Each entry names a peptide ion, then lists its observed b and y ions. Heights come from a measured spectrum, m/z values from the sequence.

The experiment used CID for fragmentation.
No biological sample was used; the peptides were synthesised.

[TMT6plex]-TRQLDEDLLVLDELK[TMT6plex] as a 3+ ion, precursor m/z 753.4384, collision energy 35
331.218	10	b1
376.276	310	y1
422.248	290	b5²⁺
423.760	10	y5²⁺
473.295	20	y6²⁺
486.769	40	b6²⁺
487.319	40	b2
489.360	330	y2
529.837	10	y7²⁺
544.283	939	b7²⁺
586.379	20	y8²⁺
600.825	420	b8²⁺
618.402	420	y3
643.892	120	y9²⁺
657.367	849	b9²⁺
706.901	999	b10²⁺
728.462	20	b4
733.429	639	y4
763.443	500	b11²⁺
820.956	899	b12²⁺
822.469	150	y12²⁺
843.489	40	b5
846.513	659	y5
885.478	370	b13²⁺
886.498	480	y13²⁺
942.020	440	b14²⁺
945.582	260	y6
972.531	20	b6
1058.666	50	y7
1087.558	40	b7
1171.750	120	y8
1200.642	60	b8
1286.777	20	y9
1313.726	90	b9
1412.795	50	b10
1415.819	40	y10

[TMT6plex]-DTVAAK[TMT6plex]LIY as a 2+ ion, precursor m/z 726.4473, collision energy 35
345.197	90	b1
446.245	60	b2
522.826	529	b6²⁺
545.313	90	b3
579.368	999	b7²⁺
616.350	100	b4
635.910	829	b8²⁺
687.387	60	b5
765.507	70	y4
836.544	90	y5
907.581	160	y6
1006.650	50	y7
1107.698	90	y8

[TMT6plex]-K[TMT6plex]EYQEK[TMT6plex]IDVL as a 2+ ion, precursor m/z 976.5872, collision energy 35
587.428	50	b1
716.471	60	b2
747.450	110	b6²⁺
803.992	110	b7²⁺
816.539	90	y5
861.506	999	b8²⁺
879.534	20	b3
911.040	300	b9²⁺
945.582	30	y6
1007.593	30	b4
1136.635	70	b5
1236.704	30	y8
1365.746	20	y9

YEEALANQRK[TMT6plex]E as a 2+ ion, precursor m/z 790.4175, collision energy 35
293.113	78	b2
422.156	26	b3
452.264	26	y5²⁺
493.193	52	b4
505.318	117	y2
538.262	13	b9²⁺
544.325	91	y7²⁺
579.843	636	y8²⁺
606.277	26	b5
644.365	999	y9²⁺
661.419	285	y3
708.886	104	y10²⁺
716.891	402	b10²⁺
903.521	130	y5
974.558	208	y6
1075.517	91	b9
1087.642	78	y7
1158.679	52	y8
1287.722	26	y9

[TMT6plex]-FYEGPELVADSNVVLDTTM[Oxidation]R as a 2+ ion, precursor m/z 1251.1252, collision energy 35
377.239	70	b1
524.250	140	y4
540.302	110	b2
639.277	30	y5
669.345	330	b3
726.366	150	b4
752.361	40	y6
851.429	70	y7
888.446	10	y16²⁺
950.498	10	y8
952.461	180	b6
981.478	30	y18²⁺
1063.010	30	y19²⁺
1064.541	80	y9
1065.545	250	b7
1151.573	649	y10
1164.614	330	b8
1235.651	130	b9
1266.599	40	y11
1337.637	170	y12
1350.678	999	b10
1436.705	80	y13
1437.710	50	b11
1549.789	120	y14
1551.753	50	b12
1650.821	150	b13
1749.890	140	b14
1775.884	120	y16
1832.906	170	y17
1862.974	70	b15
1961.948	40	y18
1978.001	400	b16

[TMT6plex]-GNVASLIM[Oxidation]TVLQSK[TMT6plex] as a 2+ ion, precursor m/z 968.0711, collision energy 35
376.276	666	y1
401.235	166	b2
463.308	500	y2
500.303	333	b3
571.340	500	b4
591.366	333	y3
658.372	500	b5
704.450	666	y4
771.456	833	b6
803.519	333	y5
824.979	166	y13²⁺
884.540	833	b7
904.567	999	y6
1031.576	166	b8
1051.602	333	y7
1132.623	166	b9
1164.686	166	y8
1231.692	333	b10
1344.776	166	b11
1364.802	333	y10
1435.839	166	y11
1472.834	166	b12
1559.866	166	b13

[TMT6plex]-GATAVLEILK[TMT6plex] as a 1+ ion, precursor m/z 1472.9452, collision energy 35
459.276	50	b3
489.360	100	y2
530.314	180	b4
602.444	130	y3
629.382	290	b5
731.486	120	y4
742.466	310	b6
844.570	200	y5
871.509	999	b7
943.639	70	y6
984.593	879	b8
1014.676	80	y7
1097.677	629	b9
1115.724	110	y8
1186.761	50	y9

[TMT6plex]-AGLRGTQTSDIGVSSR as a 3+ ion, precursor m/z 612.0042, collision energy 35
175.119	10	y1
262.151	20	y2
301.207	50	b1
314.211	130	b4²⁺
342.721	10	b5²⁺
349.183	60	y3
358.229	40	b2
393.245	20	b6²⁺
448.251	60	y4
457.274	80	b7²⁺
471.313	110	b3
505.273	230	y5
507.798	70	b8²⁺
525.265	10	y10²⁺
551.314	100	b9²⁺
575.789	40	y11²⁺
618.357	999	y6
627.414	20	b4
665.370	120	b11²⁺
682.350	10	y13²⁺
684.435	20	b5
693.881	380	b12²⁺
733.384	80	y7
738.892	20	y14²⁺
743.415	200	b13²⁺
767.403	90	y15²⁺
785.483	10	b6
786.931	110	b14²⁺
820.416	130	y8
830.447	90	b15²⁺
913.542	10	b7
921.464	110	y9
1049.522	20	y10
1207.591	40	y12
1386.754	10	b12

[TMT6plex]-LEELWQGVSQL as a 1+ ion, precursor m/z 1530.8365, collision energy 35
472.297	70	b2
601.339	270	b3
714.424	410	b4
817.420	10	y7
900.503	410	b5
1028.561	699	b6
1085.583	579	b7
1184.651	999	b8
1271.683	290	b9
1399.742	370	b10